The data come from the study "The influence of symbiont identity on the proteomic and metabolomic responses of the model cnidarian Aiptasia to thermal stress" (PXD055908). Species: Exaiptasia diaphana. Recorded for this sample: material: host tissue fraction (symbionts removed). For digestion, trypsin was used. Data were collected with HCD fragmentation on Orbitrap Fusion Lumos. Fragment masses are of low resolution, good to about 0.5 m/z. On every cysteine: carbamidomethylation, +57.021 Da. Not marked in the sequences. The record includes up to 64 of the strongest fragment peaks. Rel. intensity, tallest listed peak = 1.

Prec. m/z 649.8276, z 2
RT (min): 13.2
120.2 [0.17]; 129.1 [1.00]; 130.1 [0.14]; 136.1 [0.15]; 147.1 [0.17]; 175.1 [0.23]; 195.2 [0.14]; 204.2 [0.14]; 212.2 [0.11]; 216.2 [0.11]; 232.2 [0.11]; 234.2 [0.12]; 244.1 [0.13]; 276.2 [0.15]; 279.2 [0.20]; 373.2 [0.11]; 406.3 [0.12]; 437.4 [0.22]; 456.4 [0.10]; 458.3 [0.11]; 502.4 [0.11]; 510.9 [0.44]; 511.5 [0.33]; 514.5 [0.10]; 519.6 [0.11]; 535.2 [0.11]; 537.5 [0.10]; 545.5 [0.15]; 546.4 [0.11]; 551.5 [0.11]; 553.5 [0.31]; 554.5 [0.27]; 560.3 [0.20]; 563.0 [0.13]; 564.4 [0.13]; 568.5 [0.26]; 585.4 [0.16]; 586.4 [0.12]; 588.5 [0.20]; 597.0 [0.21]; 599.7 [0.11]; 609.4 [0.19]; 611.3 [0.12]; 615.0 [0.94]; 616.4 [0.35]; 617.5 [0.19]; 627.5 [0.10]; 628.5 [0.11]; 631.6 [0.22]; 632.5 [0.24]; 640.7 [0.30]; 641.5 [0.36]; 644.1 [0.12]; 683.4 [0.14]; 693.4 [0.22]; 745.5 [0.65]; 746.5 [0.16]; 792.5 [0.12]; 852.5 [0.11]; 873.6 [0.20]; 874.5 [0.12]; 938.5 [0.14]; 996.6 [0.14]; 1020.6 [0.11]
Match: YDFKEANKQR (99%)
Modifications: none | Elemental formula: C57H87N17O18 | Precursor mass error: -0.7 ppm | Bonds covered: 8 of 9 | From protein: ZP domain-containing protein (A0A913XQT1) | Residues: 230-239 | Organism: Exaiptasia diaphana | Neutral mass: 1297.641 Da
Assignments: 120.2 -> immonium F, 175.1 -> y1, 279.2 -> b2, 373.2 -> y6²⁺, 437.4 -> y7²⁺, 510.9 -> y8²⁺, 545.5 -> y4, 568.5 -> y9²⁺, 616.4 -> y5, 617.5 -> y5 13C, 640.7 -> parent-H2O²⁺, 683.4 -> b5, 745.5 -> y6, 746.5 -> y6 13C, 873.6 -> y7, 874.5 -> y7 13C, 996.6 -> b8, 1020.6 -> y8